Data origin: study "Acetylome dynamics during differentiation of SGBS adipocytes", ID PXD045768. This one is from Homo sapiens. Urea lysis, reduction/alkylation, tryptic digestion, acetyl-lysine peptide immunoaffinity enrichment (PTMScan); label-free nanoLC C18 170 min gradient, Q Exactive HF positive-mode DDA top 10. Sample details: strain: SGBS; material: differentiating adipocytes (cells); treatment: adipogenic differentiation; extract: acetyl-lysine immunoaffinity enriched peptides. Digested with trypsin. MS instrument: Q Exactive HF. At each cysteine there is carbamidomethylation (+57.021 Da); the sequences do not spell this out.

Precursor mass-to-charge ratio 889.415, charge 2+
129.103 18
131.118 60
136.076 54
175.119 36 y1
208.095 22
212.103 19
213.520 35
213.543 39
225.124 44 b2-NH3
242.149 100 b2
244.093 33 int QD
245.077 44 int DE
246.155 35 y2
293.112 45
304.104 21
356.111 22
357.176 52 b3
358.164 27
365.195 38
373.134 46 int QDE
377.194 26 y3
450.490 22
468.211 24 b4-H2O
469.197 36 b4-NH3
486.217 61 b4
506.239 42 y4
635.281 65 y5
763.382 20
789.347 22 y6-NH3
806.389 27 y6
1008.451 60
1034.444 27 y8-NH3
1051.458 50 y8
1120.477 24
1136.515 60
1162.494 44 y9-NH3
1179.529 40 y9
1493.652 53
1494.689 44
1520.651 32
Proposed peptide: LQDEIQNMK[+43.0058]EEMAR (confidence 90%)
Mods: carbamylation on K9; Chemical formula: C71H120N22O27S2; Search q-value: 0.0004; From protein: Vimentin (VIM, P08670); Residues: 365-378; Taxon: Homo sapiens; Order not fixed by the main ion series: L1-Q2, N7-M8